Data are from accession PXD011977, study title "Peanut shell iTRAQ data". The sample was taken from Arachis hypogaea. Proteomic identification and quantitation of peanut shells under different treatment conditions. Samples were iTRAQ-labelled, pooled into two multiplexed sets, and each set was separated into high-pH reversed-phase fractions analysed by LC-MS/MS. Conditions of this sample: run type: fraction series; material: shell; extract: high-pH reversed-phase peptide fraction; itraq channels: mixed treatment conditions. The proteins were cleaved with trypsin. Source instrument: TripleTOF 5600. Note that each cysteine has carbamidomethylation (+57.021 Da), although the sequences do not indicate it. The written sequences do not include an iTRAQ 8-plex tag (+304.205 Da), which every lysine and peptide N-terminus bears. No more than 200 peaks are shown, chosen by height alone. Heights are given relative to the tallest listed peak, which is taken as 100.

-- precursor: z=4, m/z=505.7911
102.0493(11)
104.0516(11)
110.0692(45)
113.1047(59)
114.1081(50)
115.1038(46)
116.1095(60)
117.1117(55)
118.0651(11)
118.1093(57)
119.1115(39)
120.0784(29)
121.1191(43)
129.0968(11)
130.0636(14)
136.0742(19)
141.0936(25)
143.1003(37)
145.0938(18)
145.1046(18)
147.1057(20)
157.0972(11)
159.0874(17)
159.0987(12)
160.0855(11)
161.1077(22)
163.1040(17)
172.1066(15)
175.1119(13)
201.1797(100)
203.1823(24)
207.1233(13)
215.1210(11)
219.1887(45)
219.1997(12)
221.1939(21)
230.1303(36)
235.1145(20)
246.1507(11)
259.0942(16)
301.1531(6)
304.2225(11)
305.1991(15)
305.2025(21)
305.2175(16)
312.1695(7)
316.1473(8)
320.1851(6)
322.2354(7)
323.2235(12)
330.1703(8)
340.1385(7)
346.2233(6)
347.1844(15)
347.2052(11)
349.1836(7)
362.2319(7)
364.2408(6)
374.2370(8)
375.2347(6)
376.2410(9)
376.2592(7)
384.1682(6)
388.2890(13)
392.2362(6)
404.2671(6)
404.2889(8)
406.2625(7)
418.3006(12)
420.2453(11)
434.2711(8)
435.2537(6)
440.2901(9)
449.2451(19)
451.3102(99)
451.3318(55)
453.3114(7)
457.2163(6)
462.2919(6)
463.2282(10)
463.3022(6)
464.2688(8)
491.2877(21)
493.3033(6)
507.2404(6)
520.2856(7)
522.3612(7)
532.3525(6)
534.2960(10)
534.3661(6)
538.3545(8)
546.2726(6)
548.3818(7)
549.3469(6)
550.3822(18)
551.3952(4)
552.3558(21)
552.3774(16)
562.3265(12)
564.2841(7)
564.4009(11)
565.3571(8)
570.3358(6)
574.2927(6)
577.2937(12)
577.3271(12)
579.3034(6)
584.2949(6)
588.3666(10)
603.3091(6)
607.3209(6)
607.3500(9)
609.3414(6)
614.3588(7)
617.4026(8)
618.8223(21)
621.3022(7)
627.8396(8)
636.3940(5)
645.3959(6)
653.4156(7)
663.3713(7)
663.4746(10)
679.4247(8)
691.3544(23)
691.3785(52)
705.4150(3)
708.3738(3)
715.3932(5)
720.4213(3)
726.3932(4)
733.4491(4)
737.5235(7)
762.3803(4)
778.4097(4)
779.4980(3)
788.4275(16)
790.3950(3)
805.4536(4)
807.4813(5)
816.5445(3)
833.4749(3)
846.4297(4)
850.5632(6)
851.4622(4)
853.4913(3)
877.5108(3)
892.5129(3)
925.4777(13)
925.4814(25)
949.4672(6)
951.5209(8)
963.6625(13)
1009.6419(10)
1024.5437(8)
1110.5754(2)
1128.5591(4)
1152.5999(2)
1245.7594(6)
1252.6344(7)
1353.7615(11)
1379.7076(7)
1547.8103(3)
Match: WAEPHVETITTK
Estimated confidence: very strong
Modifications: only the fixed ones; Formula: C78[13C]14H146N22[15N]2O26; Calculated monoisotopic mass: 2019.1250 Da; Intensity explained: 35%; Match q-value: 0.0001; Measured neutral mass: 2019.135 Da; Residues whose order the peaks leave open: T8-I9
Assignments: 451.3102 is y1, 552.3558 is y2, 653.4156 is y3, 434.2711 is y5++, 491.2877 is b1, 562.3265 is b2, 691.3785 is b3, 788.4275 is b4, 925.4814 is b5, 1024.5437 is b6, 577.2937 is b7++, 636.3940 is y3-NH3, 375.2347 is y4-NH3++, 618.8223 is b8-H2O++, 463.3022 is a1, 663.3713 is a3, 463.2282 is int EPHV, 110.0692 is imm. H, 113.1047 is reporter ion, 114.1081 is reporter ion, 115.1038 is reporter ion, 116.1095 is reporter ion, 117.1117 is reporter ion, 118.1093 is reporter ion, 119.1115 is reporter ion, 121.1191 is reporter ion